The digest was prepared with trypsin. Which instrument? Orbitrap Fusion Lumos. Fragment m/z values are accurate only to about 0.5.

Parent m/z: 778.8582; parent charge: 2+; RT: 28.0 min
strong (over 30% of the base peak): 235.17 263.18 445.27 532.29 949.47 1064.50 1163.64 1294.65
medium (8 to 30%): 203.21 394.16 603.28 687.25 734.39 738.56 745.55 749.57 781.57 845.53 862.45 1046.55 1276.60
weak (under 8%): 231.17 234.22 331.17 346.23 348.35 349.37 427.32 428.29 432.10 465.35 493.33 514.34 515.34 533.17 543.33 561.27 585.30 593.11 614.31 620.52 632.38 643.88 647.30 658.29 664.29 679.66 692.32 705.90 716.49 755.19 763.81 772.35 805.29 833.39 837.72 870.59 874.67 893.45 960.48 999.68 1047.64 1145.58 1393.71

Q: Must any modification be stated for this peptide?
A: No modification to report.

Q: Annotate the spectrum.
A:
mz,ion
234.22,y2 +SK
348.35,y3 +N
445.27,y4 +P
532.29,y5 +S
603.28,y6 +A
734.39,y7 +M
862.45,y8 +Q
949.47,y9 +S
1064.50,y10 +D
1163.64,y11 +V
1294.65,y12 +M
1393.71,y13 +V
263.18,b2 +YV
394.16,b3 +M
493.33,b4 +V
331.17,y3-NH3
427.32,y4-H2O
514.34,y5-H2O
585.30,y6-H2O
716.49,y7-H2O
1046.55,y10-H2O
1145.58,y11-H2O
1276.60,y12-H2O
805.29,b7-H2O
235.17,a2
465.35,a4
533.17,y5 iso1
1047.64,y10-H2O iso1

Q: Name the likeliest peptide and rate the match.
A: YVMVDSQMASPNSK [99%]